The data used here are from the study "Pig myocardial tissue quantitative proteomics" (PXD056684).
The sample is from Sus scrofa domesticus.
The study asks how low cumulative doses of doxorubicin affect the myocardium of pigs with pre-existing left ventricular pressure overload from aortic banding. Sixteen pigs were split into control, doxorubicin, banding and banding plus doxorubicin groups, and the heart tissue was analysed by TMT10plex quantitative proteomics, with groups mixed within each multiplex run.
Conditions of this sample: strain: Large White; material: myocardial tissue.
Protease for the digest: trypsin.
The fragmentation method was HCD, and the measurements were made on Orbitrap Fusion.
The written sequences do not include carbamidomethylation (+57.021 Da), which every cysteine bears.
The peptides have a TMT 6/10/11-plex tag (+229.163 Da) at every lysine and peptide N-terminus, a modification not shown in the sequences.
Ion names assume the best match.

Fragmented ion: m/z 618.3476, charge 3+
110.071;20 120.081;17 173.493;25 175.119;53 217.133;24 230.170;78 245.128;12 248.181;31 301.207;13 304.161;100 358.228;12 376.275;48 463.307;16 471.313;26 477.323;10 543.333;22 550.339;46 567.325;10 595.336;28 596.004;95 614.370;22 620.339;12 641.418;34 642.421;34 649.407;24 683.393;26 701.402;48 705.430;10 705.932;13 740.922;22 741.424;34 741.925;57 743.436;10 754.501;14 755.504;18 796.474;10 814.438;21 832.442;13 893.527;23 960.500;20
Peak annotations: {"120.081": "F immonium", "230.170": "cleaved tag", "301.207": "b1", "376.275": "y1", "463.307": "y2", "543.333": "b3", "550.339": "y3", "614.370": "b4", "620.339": "y9(2+)", "649.407": "y4", "683.393": "b5-18", "701.402": "b5", "796.474": "y5", "814.438": "b6-18", "832.442": "b6", "893.527": "y6", "960.500": "b7"}
Proposed peptide: ALEASMQPFVSSK - 0.99
Protein: Enoyl-[acyl-carrier-protein] reductase, mitochondrial (MECR, A0A8D1Q9W1)
Location: 408-420
Species: Sus scrofa
Measured neutral mass: 1852.021 Da
Order not shown by the fragments: L2-E3